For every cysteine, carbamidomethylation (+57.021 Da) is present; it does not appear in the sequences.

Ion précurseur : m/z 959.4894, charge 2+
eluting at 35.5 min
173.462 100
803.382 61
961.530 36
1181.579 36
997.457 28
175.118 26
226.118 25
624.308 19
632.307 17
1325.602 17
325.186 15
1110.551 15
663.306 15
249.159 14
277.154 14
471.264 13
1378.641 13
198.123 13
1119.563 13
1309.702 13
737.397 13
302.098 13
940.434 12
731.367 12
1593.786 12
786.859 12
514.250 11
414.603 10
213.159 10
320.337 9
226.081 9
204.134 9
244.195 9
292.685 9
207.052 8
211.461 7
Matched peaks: {"y1": 175.118, "y8": 803.382, "y9": 940.434, "y10": 997.457, "y11": 1110.551, "y12": 1181.579, "y17": 1593.786, "b3": 325.186, "b7": 624.308, "b8": 737.397, "y16-18^2+": 731.367}
First choice: LNPNGGAIALGHPVGASGCR
Est. probability: 0.90
Modified residues: only the fixed ones
Elemental formula: C80H132N28O25S
Share of listed intensity explained: 37%
Bond coverage: 8 of 19
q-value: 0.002
Peptide ends: one end was not made by the enzyme

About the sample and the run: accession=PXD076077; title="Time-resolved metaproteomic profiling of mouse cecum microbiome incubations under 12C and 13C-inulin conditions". Cleaved with trypsin. Tandem mass spectra were obtained on Orbitrap Fusion by means of HCD fragmentation.